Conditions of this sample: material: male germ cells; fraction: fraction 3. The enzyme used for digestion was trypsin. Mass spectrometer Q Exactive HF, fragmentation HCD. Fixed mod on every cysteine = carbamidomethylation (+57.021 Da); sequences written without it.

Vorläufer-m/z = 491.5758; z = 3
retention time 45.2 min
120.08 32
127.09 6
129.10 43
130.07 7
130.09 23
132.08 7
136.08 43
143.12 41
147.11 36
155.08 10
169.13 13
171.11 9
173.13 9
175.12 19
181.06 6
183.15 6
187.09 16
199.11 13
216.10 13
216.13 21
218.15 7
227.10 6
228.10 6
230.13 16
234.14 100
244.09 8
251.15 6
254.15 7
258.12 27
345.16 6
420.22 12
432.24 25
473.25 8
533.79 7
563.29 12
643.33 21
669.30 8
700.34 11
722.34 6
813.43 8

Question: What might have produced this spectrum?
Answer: NEYGPVLHMPTSK (0.99)

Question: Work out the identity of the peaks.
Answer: {"147.11": "y1", "234.14": "y2", "432.24": "y4", "563.29": "y5", "700.34": "y6", "813.43": "y7", "533.79": "y10 2+", "244.09": "b2", "129.10": "y1-H2O", "130.09": "y1-NH3", "216.13": "y2-H2O", "216.10": "a2", "127.09": "GP-CO internal", "155.08": "GP internal", "171.11": "PT-CO internal", "199.11": "PT internal", "251.15": "LH internal", "254.15": "GPV internal", "136.08": "immonium Y"}